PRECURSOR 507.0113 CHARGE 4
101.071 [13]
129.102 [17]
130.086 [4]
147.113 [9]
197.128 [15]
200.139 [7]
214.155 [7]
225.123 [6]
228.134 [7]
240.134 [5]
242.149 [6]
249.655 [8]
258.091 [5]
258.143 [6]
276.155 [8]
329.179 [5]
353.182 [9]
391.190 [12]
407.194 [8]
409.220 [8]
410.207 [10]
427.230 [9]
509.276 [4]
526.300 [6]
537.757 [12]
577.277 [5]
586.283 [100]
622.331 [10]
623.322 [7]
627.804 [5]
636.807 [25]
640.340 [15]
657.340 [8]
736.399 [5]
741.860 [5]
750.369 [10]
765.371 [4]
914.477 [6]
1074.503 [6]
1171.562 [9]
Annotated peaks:
147.113: y1
276.155: y2
407.194: y3
657.340: y5
914.477: y7
1074.503: y8
537.757: y8^2+
1171.562: y9
586.283: y9^2+
391.190: y9^3+
636.807: y10^2+
750.369: y12^2+
242.149: b2
427.230: b4
526.300: b5
640.340: b6
129.102: y1-H2O
130.086: y1-NH3
258.143: y2-H2O
577.277: y9-H2O^2+
627.804: y10-H2O^2+
741.860: y12-NH3^2+
225.123: b2-NH3
353.182: b3-NH3
409.220: b4-H2O
410.207: b4-NH3
509.276: b5-NH3
622.331: b6-H2O
736.399: b7-NH3
101.071: a1
214.155: a2
200.139: internal NL-CO
228.134: internal NL
258.091: internal PC[Carbamidomethyl]
329.179: internal NLT
765.371: internal PC[Carbamidomethyl]EKHI
Assignment: QLQGVNLTPC[Carbamidomethyl]EKHIMEK
Reliability: confident
Monoisotopic mass: 2024.0183 Da
Precursor error: -1.1 ppm
Share of listed intensity explained: 92%
Bonds covered: 12 of 16

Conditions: Conditions of this sample: material: tempeh; extract: SDS lysate, S-Trap tryptic peptides. The protease here was trypsin. Fragmentation: HCD; instrument: Orbitrap Exploris 480.